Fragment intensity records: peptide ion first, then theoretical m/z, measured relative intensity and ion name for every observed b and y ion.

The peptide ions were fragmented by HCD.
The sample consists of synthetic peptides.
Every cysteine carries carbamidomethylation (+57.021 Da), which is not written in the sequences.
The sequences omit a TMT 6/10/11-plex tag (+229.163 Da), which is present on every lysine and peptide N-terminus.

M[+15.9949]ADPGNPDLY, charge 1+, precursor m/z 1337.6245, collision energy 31
295.165;20(y2)  377.206;140(b1)  448.243;90(b2)
507.245;180(y4)  563.270;999(b3)  621.288;20(y5)
717.344;50(b5)  775.362;410(y7)  831.387;490(b6)
890.389;40(y8)  928.440;30(b7)  1043.467;220(b8)
1156.551;70(b9)

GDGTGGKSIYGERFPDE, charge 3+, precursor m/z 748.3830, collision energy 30
148.060;80(y1)  263.087;80(y2)  287.192;80(b1)
360.140;679(y3)  402.219;999(b2)  459.240;80(b3)
507.209;240(y4)  516.298;240(b7 2+)  559.814;320(b8 2+)
616.356;639(b9 2+)  663.310;240(y5)  697.888;559(b10 2+)
726.398;200(b11 2+)  790.920;480(b12 2+)  813.920;40(y12 2+)
842.431;120(y13 2+)  849.374;120(y7)  868.970;80(b13 2+)
921.465;759(y15 2+)  1012.437;160(y8)  1125.521;40(y9)
1212.553;80(y10)

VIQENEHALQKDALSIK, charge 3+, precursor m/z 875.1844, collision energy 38
329.239;999(b1)  376.276;609(y1)  442.323;470(b2)
489.360;170(y2)  540.288;160(b7 2+)  570.381;330(b3)
575.806;60(b8 2+)  576.392;350(y3)  616.903;30(y7 2+)
680.932;20(y8 2+)  689.476;130(y4)  699.424;270(b4)
737.474;50(y9 2+)  760.513;290(y5)  772.992;40(y10 2+)
813.467;340(b5)  841.522;40(y11 2+)  875.007;30(b11 2+)
875.540;430(y6)  932.520;130(b12 2+)  942.509;549(b6)
968.039;40(b13 2+)  1079.568;250(b7)  1148.157;20(y16 2+)
1150.605;160(b8)  1232.798;40(y7)  1263.689;60(b9)
1360.856;30(y8)  1391.748;40(b10)  1473.940;40(y9)

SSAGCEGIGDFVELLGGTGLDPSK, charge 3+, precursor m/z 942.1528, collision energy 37
280.684;30(y3 2+)  317.202;10(b1)  376.276;170(y1)
404.234;30(b2)  463.308;60(y2)  475.271;40(b3)
532.293;40(b4)  560.361;999(y3)  675.387;140(y4)
692.323;90(b5)  788.472;40(y5)  821.366;140(b6)
845.493;110(y6)  878.388;290(b7)  946.541;40(y7)
991.472;210(b8)  1002.546;10(y18 2+)  1003.562;60(y8)
1048.493;50(b9)  1060.584;140(y9)  1163.520;300(b10)
1173.668;30(y10)  1286.752;20(y11)  1310.588;110(b11)
1409.657;30(b12)  1538.699;70(b13)  1651.783;30(b14)

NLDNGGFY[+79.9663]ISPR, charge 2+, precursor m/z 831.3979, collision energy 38
175.119;400(y1)  272.172;809(y2)  344.213;999(b1)
359.204;310(y3)  457.297;300(b2)  472.288;120(y4)
572.324;949(b3)  686.367;190(b4)  715.317;50(y5)
743.389;100(b5)  800.410;300(b6)  862.386;40(y6)
947.478;250(b7)  976.429;140(y8)  1090.472;250(y9)
1190.508;110(b8)  1205.499;80(y10)  1303.592;20(b9)
1318.583;50(y11)  1487.677;30(b11)

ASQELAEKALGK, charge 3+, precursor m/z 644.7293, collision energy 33
301.207;100(b1)  376.276;50(y1)  388.239;40(b2)
433.297;130(y2)  487.842;190(y5 2+)  516.298;30(b3)
546.381;90(y3)  552.363;70(y6 2+)  587.882;60(y7 2+)
617.418;60(y4)  644.424;999(y8 2+)  658.385;120(b8 2+)
693.903;100(b9 2+)  708.945;20(y9 2+)  750.445;60(b10 2+)
758.425;20(b5)  772.974;20(y10 2+)  778.956;10(b11 2+)
816.490;80(y11 2+)  829.462;20(b6)  958.504;30(b7)

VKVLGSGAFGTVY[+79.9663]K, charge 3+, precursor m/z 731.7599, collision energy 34
329.239;80(b1)  343.752;110(b2 2+)  359.691;190(y3 2+)
376.276;240(y1)  393.286;230(b3 2+)  410.214;130(y4 2+)
438.725;20(y5 2+)  449.828;400(b4 2+)  478.339;160(b5 2+)
512.259;90(y6 2+)  521.855;200(b6 2+)  550.366;420(b7 2+)
585.884;999(b8 2+)  619.305;589(y2)  659.418;819(b9 2+)
686.497;40(b2)  687.929;490(b10 2+)  718.374;310(y3)
738.453;420(b11 2+)  785.565;50(b3)  787.987;150(b12 2+)
819.422;170(y4)  876.443;360(y5)  898.649;60(b4)
909.502;30(b13 2+)  933.021;60(y13 2+)  955.670;30(b5)
1023.511;130(y6)  1042.703;20(b6)  1099.724;30(b7)
1151.570;20(y8)  1170.761;100(b8)  1238.602;20(y9)
1295.623;30(y10)  1317.829;40(b9)  1374.851;20(b10)

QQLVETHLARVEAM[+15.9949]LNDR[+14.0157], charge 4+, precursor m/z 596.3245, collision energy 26
189.135;420(y1)  418.204;70(y3)  469.275;50(b10 3+)
485.589;400(y12 3+)  486.287;579(b2)  519.272;919(y13 3+)
531.289;80(y4)  533.298;589(b7 2+)  545.312;100(b12 3+)
562.286;240(y14 3+)  568.991;70(b13 3+)  589.840;390(b8 2+)
595.309;100(y15 3+)  599.371;729(b3)  602.809;989(y10 2+)
618.003;160(b14 3+)  655.698;80(b15 3+)  659.351;999(y11 2+)
698.440;310(b4)  727.880;559(y12 2+)  732.054;390(b17 3+)
749.361;70(y6)  778.404;460(y13 2+)  827.482;430(b5)
842.925;689(y14 2+)  892.460;160(y15 2+)  928.530;190(b6)